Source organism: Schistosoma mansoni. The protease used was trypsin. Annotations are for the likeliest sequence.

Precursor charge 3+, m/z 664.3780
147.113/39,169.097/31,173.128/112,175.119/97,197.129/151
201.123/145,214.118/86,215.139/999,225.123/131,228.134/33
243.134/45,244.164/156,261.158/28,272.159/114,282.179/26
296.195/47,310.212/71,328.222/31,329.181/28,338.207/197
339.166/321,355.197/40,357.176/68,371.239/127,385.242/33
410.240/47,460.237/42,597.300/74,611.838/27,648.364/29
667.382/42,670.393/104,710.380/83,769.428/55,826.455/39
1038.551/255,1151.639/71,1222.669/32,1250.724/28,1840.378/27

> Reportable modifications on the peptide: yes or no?
No, none to report.

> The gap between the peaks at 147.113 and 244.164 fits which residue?
The interval measures 97.051 and matches proline (P), residue mass 97.053.

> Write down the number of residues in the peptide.
Residues: 18.

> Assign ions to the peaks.
147.113 [y1 +K], 244.164 [y2 +P], 460.237 [y4 +SE], 597.300 [y5 +H], 710.380 [y6 +L], 1038.551 [y9 +SQL], 1151.639 [y10 +L], 1222.669 [y11 +A], 611.838 [y11++], 243.134 [b2 +EL], 357.176 [b3 +N], 355.197 [y3-H2O], 225.123 [b2-H2O], 339.166 [b3-H2O], 215.139 [a2], 329.181 [a3], 173.128 [internal-IS-CO], 201.123 [internal-IS], 214.118 [internal-NV], 228.134 [internal-LN], 272.159 [internal-SLA], 385.242 [internal-ISLA]

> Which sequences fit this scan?
ELNVISLALSQLLHSEPK
Match probability: 0.99

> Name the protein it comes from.
Apoptosis inhibitor, putative (G4LV39), residues 117 to 134.

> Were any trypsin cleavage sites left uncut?
No.

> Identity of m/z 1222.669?
Ion y11 is the peak at m/z 1222.669: the last 11 residues (ALSQLLHSEPK), charge 1+.

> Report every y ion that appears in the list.
y1, y2, y4, y5, y6, y9, y10 and y11.